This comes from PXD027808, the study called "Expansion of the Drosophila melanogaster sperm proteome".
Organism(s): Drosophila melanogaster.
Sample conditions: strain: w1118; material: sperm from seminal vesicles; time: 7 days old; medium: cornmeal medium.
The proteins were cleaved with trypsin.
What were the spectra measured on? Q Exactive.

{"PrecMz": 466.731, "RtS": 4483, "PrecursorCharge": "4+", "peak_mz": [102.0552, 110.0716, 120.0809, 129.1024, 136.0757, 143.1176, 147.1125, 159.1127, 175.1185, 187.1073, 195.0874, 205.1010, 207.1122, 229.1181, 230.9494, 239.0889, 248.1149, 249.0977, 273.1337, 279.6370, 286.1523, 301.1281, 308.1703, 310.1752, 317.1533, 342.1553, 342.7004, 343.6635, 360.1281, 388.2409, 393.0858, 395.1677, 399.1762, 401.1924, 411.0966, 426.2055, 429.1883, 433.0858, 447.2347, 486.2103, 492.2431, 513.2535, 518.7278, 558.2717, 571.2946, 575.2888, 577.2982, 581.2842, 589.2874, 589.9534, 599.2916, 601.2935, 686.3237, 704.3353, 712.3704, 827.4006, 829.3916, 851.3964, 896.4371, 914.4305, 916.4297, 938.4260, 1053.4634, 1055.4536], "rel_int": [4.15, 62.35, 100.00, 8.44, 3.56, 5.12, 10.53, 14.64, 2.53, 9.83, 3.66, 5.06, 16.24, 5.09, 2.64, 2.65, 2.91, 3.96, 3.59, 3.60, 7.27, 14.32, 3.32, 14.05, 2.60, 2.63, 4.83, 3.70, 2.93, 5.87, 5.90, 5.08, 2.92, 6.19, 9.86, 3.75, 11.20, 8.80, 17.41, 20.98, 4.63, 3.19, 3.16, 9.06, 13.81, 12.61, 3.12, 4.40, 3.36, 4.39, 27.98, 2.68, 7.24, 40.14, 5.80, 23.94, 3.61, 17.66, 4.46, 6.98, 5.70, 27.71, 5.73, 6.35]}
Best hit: VSGFHGIIDSFEQHYK (99%)
Formula: C86H122N22O25 | Monoisotopic mass: 1862.8951 Da | Explained intensity: 64% | Cleavages seen: 9 of 15 | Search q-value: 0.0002 | Neutral mass: 1862.895 Da | Residues the ladder does not order: V1-S2, G3-I8
Ion assignments:
E immonium 102.0552
H immonium 110.0716
F immonium 120.0809
y1-H2O 129.1024
Y immonium 136.0757
y1 147.1125
a2 159.1127
b2 187.1073
int(HG) 195.0874
int(ID) 229.1181
int(HY-CO) 273.1337
y4-NH3(2+) 279.6370
int(HY) 301.1281
int(HGI) 308.1703
y2 310.1752
int(GFH) 342.1553
y5-H2O(2+) 343.6635
int(EQH) 395.1677
int(GFHG) 399.1762
y6(2+) 426.2055
int(QHY) 429.1883
y3 447.2347
y4-NH3 558.2717
y4 575.2888
y5-H2O 686.3237
y5 704.3353
y6 851.3964
y7 938.4260
y8 1053.4634